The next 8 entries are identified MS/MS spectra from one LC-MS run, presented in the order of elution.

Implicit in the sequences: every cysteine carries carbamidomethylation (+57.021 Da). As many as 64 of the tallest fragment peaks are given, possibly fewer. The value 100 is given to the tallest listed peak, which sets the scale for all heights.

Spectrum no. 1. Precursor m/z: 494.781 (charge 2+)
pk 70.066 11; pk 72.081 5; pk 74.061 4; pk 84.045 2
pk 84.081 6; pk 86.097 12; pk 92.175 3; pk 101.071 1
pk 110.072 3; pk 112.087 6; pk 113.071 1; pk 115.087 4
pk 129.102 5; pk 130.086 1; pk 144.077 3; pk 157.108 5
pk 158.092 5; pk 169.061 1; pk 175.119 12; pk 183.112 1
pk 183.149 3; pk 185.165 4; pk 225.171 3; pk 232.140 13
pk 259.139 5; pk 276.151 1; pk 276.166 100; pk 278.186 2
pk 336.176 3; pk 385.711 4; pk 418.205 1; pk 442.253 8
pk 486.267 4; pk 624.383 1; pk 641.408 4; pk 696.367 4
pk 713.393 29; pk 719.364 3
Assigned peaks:
- 276.166: y2
- 713.393: b6
- 86.097: Imm-L/I
- 175.119: y1
- 112.087: Imm-R-17
- 158.092: y1-17
- 259.139: y2-17
- 157.108: y1-18
- 74.061: Imm-T
- 486.267: prec-17^2+
- 696.367: b6-17
- 719.364: y6
- 84.045: Imm-Q-17
- 101.071: Imm-Q
Interpretation: RISIQDTR - good
Share of listed intensity explained: 68%
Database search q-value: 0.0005
Protein: Phosphoenolpyruvate carboxykinase (ATP) (pckA, B6EGP7)
Protein's organism: Aliivibrio salmonicida
Observed mass: 987.547 Da

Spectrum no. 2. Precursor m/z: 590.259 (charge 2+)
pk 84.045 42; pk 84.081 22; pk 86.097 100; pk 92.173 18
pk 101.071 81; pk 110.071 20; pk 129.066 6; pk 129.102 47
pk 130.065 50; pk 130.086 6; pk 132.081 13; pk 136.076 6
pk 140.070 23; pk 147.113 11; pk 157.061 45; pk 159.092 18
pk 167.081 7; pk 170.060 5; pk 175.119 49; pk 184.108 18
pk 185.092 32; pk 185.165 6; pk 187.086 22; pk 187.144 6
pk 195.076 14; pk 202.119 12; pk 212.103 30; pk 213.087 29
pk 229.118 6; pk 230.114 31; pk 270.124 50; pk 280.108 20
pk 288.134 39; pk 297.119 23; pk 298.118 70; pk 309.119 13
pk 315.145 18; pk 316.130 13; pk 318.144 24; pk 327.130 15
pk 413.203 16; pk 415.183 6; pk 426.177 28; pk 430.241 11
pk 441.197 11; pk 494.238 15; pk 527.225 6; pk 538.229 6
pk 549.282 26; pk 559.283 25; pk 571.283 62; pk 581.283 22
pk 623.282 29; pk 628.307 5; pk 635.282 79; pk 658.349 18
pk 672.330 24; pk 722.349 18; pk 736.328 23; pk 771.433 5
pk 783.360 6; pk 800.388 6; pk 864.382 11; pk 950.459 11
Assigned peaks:
- 101.071: Imm-Q
- 635.282: y5
- 298.118: b2-18
- 571.283: y5-64
- 175.119: y1
- 84.045: Imm-E-18
- 288.134: a2
- 426.177: b3-18
- 318.144: y5^2+
- 672.330: y6-64
- 736.328: y6
- 159.092: Imm-W
- 316.130: b2
- 864.382: y7
- 800.388: y7-64
- 527.225: b4-18
- 538.229: y4
Interpretation: EWQTPSM(+15.99)ER - firm
Share of listed intensity explained: 38%
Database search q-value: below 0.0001
Protein: Zinc carboxypeptidase (VSAL_II0079, B6EQ65)
Protein's organism: Aliivibrio salmonicida
Observed mass: 1178.503 Da

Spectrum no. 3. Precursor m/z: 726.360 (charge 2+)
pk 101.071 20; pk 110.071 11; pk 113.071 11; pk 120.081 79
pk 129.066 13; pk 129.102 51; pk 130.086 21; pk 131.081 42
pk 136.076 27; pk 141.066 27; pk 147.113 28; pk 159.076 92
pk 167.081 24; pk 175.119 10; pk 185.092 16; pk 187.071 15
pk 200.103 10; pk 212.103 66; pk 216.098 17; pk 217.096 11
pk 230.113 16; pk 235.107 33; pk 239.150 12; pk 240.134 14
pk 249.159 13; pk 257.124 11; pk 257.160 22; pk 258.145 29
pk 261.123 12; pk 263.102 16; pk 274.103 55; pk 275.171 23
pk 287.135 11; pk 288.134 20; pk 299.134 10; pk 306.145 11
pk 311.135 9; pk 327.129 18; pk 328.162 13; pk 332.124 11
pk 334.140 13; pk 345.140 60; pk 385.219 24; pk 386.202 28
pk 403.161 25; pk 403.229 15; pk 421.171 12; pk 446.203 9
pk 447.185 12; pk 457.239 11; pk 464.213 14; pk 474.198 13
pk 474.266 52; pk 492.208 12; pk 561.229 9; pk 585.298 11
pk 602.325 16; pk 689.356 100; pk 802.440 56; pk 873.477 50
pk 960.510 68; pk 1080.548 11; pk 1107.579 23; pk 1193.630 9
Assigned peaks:
- 689.356: y6
- 159.076: b2
- 120.081: Imm-F
- 960.510: y9
- 212.103: b3-18
- 345.140: b4
- 802.440: y7
- 274.103: internal SAD
- 474.266: y4
- 129.102: y1-18
- 873.477: y8
- 131.081: a2
- 235.107: internal FS
- 258.145: y2-17
- 386.202: y3-17
- 147.113: y1
- 141.066: b2-18
- 385.219: y3-18
- 275.171: y2
- 1107.579: y10
- 257.160: y2-18
- 130.086: y1-17
- 101.071: Imm-Q
- 288.134: internal FSA-18
- 327.129: b4-18
- 216.098: internal SQ
- 263.102: internal DF
- 602.325: y5
- 230.113: b3
- 187.071: internal AD
- 403.229: y3
- 464.213: a5
- 474.198: b5-18
- 334.140: internal ADF
- 328.162: internal QAQ
- 492.208: b5
- 421.171: internal SADF
- 585.298: y5-17
- 217.096: internal FS-18
- 306.145: internal FSA
- 257.124: internal QQ
- 457.239: y4-17
- 287.135: internal SQA
- 200.103: internal QA
- 561.229: b6-18
Interpretation: ASADFSALSQAQQK - firm
Share of listed intensity explained: 84%
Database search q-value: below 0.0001
Protein: oligopeptidase A (prlC, B6EP81)
Protein's organism: Aliivibrio salmonicida
Observed mass: 1450.705 Da

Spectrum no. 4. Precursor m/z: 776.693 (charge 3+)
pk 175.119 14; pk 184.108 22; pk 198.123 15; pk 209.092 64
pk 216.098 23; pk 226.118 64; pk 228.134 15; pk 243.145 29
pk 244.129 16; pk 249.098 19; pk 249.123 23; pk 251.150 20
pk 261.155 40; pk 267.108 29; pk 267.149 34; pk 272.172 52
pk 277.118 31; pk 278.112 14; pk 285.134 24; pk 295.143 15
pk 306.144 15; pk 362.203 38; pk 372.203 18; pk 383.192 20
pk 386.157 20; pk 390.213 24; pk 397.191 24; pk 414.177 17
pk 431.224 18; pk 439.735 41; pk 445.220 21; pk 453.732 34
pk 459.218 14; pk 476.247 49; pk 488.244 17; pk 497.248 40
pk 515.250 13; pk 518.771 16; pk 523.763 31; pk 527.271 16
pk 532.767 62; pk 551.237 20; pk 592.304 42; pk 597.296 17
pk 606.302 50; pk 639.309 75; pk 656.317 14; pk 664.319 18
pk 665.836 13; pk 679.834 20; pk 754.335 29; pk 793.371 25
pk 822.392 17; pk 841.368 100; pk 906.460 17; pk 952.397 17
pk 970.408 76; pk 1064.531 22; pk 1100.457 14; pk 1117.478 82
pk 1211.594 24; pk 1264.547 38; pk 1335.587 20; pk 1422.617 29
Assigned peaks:
- 841.368: y7
- 1117.478: y9
- 970.408: y8
- 639.309: y5
- 226.118: b2-17
- 532.767: b9^2+
- 606.302: b10^2+
- 476.247: y4
- 261.155: y2
- 497.248: b8^2+
- 1264.547: y10
- 362.203: y3
- 453.732: b7^2+
- 267.149: internal FF-28
- 523.763: b9-18^2+
- 277.118: internal FE
- 243.145: b2
- 1422.617: y12
- 754.335: y6
- 267.108: internal HE
- 793.371: b6
- 390.213: b3
- 1211.594: b10
- 397.191: b6^2+
- 285.134: internal FH
- 216.098: internal NT
- 249.123: internal FE-28
- 1064.531: b9
- 445.220: b7-17^2+
- 551.237: internal FHEH
- 1335.587: y11
- 251.150: internal HL
- 679.834: b11^2+
- 249.098: internal HE-18
- 372.203: b3-18
- 597.296: b10-18^2+
- 952.397: y8-18
- 488.244: b8-18^2+
- 906.460: b7
- 414.177: internal FHE
- 527.271: b4
- 244.129: y2-17
- 295.143: internal FF
- 306.144: internal SAF
- 278.112: internal YN
- 656.317: b5
- 1100.457: y9-17
- 459.218: y4-17
Interpretation: NKFHEHLSAFFESDYNTNK - firm
Share of listed intensity explained: 79%
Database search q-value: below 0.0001
Protein: Exported protein, putative phage protein (VSAL_I1922, B6EGM7)
Protein's organism: Aliivibrio salmonicida
Observed mass: 2327.057 Da

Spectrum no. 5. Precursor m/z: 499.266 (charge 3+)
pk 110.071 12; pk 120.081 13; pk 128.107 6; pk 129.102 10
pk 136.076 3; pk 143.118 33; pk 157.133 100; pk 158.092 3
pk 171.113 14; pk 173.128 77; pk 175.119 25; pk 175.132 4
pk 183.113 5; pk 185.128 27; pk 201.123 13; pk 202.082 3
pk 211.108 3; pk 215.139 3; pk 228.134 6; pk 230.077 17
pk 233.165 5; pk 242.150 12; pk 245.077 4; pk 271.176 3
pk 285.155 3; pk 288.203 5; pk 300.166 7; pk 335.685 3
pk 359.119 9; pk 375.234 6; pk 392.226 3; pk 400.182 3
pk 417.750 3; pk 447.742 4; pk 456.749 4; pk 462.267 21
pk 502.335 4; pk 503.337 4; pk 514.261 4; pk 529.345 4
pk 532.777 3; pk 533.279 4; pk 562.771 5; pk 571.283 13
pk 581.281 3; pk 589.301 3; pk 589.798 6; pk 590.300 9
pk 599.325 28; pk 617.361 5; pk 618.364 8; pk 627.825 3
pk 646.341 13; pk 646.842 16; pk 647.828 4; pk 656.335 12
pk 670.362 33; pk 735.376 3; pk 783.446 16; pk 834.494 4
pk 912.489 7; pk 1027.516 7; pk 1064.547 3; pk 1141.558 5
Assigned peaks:
- 157.133: a2
- 173.128: internal SI-28
- 670.362: y6
- 143.118: internal LG-28
- 599.325: y5
- 185.128: b2
- 175.119: y1
- 462.267: y4
- 230.077: internal ND
- 783.446: y7
- 171.113: internal LG
- 201.123: internal SI
- 571.283: y10^2+
- 110.071: Imm-H
- 242.150: b3
- 656.335: y12^2+
- 359.119: internal NDE
- 300.166: y5^2+
- 1027.516: y9
- 912.489: y8
- 228.134: internal LN
- 375.234: y3
- 1141.558: y10
- 288.203: y2
- 183.113: internal SI-18
- 562.771: y10-17^2+
- 447.742: y8-18^2+
- 514.261: y9^2+
- 647.828: y12-17^2+
- 245.077: internal DE
- 456.749: y8^2+
- 285.155: internal GLN
- 158.092: y1-17
- 392.226: y7^2+
- 400.182: internal GLND
- 335.685: y6^2+
- 627.825: y11^2+
- 271.176: y2-17
- 202.082: internal ND-28
Interpretation: ALGLNDELAHSSIR - firm
Share of listed intensity explained: 80%
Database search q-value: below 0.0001
Protein: Cysteine desulfurase IscS (iscS, B6EGX5)
Protein's organism: Aliivibrio salmonicida
Observed mass: 1494.776 Da

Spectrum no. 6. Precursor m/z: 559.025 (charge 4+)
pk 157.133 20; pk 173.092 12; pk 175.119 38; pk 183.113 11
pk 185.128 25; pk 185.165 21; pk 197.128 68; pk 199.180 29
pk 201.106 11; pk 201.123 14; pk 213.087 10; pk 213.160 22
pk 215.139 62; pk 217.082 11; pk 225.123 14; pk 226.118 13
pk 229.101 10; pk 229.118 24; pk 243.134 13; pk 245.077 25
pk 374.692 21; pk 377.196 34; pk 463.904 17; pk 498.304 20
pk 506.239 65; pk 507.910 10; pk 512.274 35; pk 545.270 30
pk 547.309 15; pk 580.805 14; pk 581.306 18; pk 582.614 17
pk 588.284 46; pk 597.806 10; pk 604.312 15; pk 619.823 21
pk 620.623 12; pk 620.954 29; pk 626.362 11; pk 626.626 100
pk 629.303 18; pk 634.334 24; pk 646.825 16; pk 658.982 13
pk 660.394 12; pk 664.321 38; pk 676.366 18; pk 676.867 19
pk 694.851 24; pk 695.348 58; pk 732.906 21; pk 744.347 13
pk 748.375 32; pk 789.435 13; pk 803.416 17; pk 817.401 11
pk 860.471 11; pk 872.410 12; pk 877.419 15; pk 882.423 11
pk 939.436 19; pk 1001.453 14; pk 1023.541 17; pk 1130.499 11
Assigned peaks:
- 626.626: y15^3+
- 506.239: y4
- 215.139: a2
- 588.284: y14^3+
- 175.119: y1
- 664.321: y16^3+
- 377.196: y3
- 748.375: y6
- 545.270: y13^3+
- 245.077: internal DE
- 229.118: internal LD
- 634.334: y5
- 374.692: y6^2+
- 939.436: y15^2+
- 877.419: y7
- 201.123: internal LD-28
- 225.123: b2-18
- 243.134: b2
- 217.082: internal DE-28
- 817.401: y13^2+
Interpretation: ELLDEIRTEQEENKEMAR - firm
Share of listed intensity explained: 44%
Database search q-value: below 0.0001
Protein: Glutamate--tRNA ligase (gltX, B6EJQ3)
Protein's organism: Aliivibrio salmonicida
Observed mass: 2232.071 Da

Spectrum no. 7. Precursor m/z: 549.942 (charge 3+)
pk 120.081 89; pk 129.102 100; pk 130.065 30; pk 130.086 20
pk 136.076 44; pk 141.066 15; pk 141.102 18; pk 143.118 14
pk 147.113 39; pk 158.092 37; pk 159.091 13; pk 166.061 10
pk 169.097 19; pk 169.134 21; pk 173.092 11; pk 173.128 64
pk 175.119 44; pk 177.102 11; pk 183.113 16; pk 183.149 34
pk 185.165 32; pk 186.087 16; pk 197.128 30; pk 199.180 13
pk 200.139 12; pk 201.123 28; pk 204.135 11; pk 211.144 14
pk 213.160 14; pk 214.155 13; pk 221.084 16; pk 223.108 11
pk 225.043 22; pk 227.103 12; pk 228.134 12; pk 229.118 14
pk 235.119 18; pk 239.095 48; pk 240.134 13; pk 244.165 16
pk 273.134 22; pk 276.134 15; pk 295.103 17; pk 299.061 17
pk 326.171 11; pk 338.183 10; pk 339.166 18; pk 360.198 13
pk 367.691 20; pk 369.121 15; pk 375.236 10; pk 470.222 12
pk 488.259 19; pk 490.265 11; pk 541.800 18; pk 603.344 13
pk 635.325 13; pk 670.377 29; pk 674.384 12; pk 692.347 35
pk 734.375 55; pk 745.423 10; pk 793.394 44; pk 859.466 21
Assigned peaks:
- 120.081: Imm-F
- 793.394: y7
- 175.119: y1
- 158.092: a2
- 692.347: y6
- 488.259: y4
- 186.087: b2
- 635.325: y5
- 360.198: y3
- 470.222: internal PISGD
Interpretation: NAPISGDSITGFQQGR - good
Share of listed intensity explained: 22%
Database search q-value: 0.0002
Protein: Exported protein (VSAL_I1554, B6ELS1)
Protein's organism: Aliivibrio salmonicida
Observed mass: 1646.804 Da

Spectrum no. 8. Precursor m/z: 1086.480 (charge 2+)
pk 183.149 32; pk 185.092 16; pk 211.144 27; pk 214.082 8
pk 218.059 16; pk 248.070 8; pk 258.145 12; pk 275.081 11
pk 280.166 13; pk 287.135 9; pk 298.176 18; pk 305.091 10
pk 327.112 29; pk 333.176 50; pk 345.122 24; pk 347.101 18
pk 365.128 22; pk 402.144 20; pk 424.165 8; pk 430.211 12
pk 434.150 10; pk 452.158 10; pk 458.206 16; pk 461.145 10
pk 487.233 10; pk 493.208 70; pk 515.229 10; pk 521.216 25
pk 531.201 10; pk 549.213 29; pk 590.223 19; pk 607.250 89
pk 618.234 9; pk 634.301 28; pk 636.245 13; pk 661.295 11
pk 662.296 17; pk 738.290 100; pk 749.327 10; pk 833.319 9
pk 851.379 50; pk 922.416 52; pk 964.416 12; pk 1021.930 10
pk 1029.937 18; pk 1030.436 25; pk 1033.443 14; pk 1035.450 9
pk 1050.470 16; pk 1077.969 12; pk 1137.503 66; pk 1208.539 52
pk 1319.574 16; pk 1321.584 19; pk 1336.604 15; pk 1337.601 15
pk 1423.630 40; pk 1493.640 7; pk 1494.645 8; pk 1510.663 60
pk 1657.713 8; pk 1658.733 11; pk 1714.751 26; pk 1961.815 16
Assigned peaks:
- 738.290: y6
- 607.250: y5
- 493.208: y4
- 1137.503: y10
- 1510.663: y14
- 1208.539: y11
- 922.416: y8
- 333.176: y3
- 851.379: y7
- 1423.630: y13
- 183.149: a2
- 327.112: internal PSC-18
- 549.213: internal PSCGF
- 634.301: a6
- 211.144: b2
- 1714.751: y16
- 1030.436: y19^2+ M+1
- 345.122: internal PSC
- 365.128: internal CGF
- 402.144: internal PSCG
- 590.223: y5-17
- 1321.584: b13
- 1029.937: y19^2+
- 298.176: b3
- 347.101: internal CGE
- 662.296: b6
- 1050.470: y9
- 218.059: internal CG
- 1961.815: y18
- 185.092: internal PS
- 1319.574: y12-17
- 458.206: b4
- 1337.601: y12 M+1
- 1336.604: y12
- 1033.443: y9-17
- 280.166: b3-18
- 636.245: internal PSCGFS
- 964.416: b9
- 258.145: y2-18
- 1077.969: prec-17^2+
- 430.211: a4
- 275.081: internal NC
- 515.229: b5
- 305.091: internal SCG
- 461.145: internal NCGE
- 452.158: internal SCGF
- 487.233: a5
- 749.327: b7
- 1035.450: b10
- 287.135: internal SQA
- 1494.645: y14-17 M+1
- 248.070: internal SC
- 1493.640: y14-17
Interpretation: LPSCGFSSQASQALMNCGEK - firm
Share of listed intensity explained: 92%
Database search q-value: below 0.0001
Protein: Glutaredoxin (VSAL_I1859, B6ENQ0)
Protein's organism: Aliivibrio salmonicida
Observed mass: 2170.945 Da

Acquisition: Species of origin: Aliivibrio salmonicida LFI1238. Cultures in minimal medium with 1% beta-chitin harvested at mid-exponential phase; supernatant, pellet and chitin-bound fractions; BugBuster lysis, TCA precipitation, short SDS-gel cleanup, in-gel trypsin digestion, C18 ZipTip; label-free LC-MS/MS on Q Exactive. The sample: strain: LFI1238; medium: minimal medium with 1% beta-chitin as sole carbon source; time: mid-exponential phase. Proteins were digested with trypsin. Run on Q Exactive, fragmented with HCD.